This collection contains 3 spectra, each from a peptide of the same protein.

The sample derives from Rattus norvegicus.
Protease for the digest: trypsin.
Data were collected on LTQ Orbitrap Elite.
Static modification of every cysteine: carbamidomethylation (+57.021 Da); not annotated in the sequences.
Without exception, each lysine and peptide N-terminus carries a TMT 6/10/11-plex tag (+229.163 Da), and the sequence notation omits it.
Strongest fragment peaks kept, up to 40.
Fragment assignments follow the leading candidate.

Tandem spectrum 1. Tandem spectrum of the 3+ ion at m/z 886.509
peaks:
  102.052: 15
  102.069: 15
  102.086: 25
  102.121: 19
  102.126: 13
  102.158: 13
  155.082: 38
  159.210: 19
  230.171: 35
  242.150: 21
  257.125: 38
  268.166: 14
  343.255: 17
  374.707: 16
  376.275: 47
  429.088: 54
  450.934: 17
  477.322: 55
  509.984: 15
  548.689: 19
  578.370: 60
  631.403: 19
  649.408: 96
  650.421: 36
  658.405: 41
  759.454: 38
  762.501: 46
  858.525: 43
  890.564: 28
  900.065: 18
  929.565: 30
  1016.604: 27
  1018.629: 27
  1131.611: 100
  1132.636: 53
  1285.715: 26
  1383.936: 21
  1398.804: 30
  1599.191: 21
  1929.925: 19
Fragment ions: y1 = 376.28, y2 = 477.32, y3 = 578.37, y4 = 649.41, y5 = 762.50, y6 = 890.56, y7 = 1018.63, b1 = 343.26, b4 = 658.41, b5 = 759.45, b6 = 858.53, b7 = 929.57, b8 = 1016.60, b9 = 1131.61, b11 = 1285.72, b12 = 1398.80, y4-H2O = 631.40, int. PG = 155.08, int. LQ = 242.15, int. QQ = 257.13, int. PGI = 268.17, intact tag = 230.17
Putative peptide: LLSDTVASDPGILQQQLATTK [secure, 99%]

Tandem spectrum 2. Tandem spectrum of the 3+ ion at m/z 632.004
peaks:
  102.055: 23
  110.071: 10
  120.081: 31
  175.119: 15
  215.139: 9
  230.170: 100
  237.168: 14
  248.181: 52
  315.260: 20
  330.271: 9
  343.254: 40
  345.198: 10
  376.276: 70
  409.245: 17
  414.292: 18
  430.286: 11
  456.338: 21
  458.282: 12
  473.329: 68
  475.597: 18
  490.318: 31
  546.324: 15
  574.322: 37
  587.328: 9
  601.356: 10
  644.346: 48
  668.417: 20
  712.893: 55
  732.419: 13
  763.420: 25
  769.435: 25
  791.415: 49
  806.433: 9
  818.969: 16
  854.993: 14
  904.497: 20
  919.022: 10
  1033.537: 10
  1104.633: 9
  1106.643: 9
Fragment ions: y1 = 376.28, y2 = 490.32, y4 = 732.42, b1 = 345.20, b2 = 458.28, b3 = 587.33, b4 = 644.35, b5 = 791.42, b6 = 904.50, b7 = 1033.54, y3-NH3 = 601.36, a2 = 430.29, a5 = 763.42, immonium E = 102.06, immonium F = 120.08, intact tag = 230.17
Putative peptide: DIEGFLEENQNK [secure, 99%]

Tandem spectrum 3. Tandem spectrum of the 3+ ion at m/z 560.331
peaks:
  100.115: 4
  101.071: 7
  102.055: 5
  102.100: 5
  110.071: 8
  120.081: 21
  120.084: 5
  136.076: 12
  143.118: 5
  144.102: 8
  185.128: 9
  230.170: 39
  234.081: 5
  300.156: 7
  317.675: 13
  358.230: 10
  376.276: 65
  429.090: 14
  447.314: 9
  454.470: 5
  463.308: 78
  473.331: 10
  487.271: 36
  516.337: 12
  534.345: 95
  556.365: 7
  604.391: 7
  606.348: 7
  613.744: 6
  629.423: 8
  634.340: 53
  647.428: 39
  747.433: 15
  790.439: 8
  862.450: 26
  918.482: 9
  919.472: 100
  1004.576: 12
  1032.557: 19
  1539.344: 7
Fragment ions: y1 = 376.28, y2 = 463.31, y3 = 534.35, y4 = 647.43, b1 = 358.23, b2 = 487.27, b3 = 634.34, b5 = 862.45, b6 = 919.47, b7 = 1032.56, y3-H2O = 516.34, y4-H2O = 629.42, a3 = 606.35, int. LA = 185.13, immonium Q = 101.07, immonium E = 102.06, immonium F = 120.08, intact tag = 230.17
Putative peptide: QEFIDGILASK [secure, 99%]

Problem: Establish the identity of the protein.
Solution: Microtubule-actin cross-linking factor 1 (Macf1, D3ZHV2).